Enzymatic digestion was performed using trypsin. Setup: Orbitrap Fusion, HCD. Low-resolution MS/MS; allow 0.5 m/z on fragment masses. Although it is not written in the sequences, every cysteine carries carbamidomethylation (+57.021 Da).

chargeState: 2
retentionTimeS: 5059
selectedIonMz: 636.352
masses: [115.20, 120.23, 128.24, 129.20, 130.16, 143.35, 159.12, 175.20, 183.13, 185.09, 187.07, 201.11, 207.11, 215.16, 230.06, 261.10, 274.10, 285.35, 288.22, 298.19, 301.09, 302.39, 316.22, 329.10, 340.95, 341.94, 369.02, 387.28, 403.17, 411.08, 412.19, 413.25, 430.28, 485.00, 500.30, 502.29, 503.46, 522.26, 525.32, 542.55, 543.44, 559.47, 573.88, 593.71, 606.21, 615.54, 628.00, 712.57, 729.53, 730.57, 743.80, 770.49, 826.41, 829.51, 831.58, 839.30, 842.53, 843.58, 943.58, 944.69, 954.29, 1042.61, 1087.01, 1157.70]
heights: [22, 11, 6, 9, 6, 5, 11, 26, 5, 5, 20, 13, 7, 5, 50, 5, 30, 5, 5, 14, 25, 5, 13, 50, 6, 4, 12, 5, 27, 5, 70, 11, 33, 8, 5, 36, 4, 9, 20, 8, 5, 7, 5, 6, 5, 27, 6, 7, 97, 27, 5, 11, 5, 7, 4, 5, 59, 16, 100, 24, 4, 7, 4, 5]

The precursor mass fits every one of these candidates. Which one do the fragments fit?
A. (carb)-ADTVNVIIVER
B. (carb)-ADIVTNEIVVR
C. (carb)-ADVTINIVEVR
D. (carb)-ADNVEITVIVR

C fits best. Totals of matched b and y ions: 9 for A, 10 for B, 17 for C and 9 for D.

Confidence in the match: high
Annotation: y1+ at 175.20, y2+ at 274.10, y3+ at 403.17, y4+ at 502.29, y5+ at 615.54, y6+ at 729.53, y7+ at 842.53, y8+ at 943.58, y9+ at 1042.61, y9++ at 522.26, y10+ at 1157.70, b1+ at 115.20, b2+ at 230.06, b3+ at 329.10, b4+ at 430.28, b7+ at 770.49, b4-H2O+ at 412.19, b5-H2O+ at 525.32, a3+ at 301.09, b4-H2O+ isotope at 413.25, y4+ isotope at 503.46, y6+ isotope at 730.57, y7+ isotope at 843.58, y8+ isotope at 944.69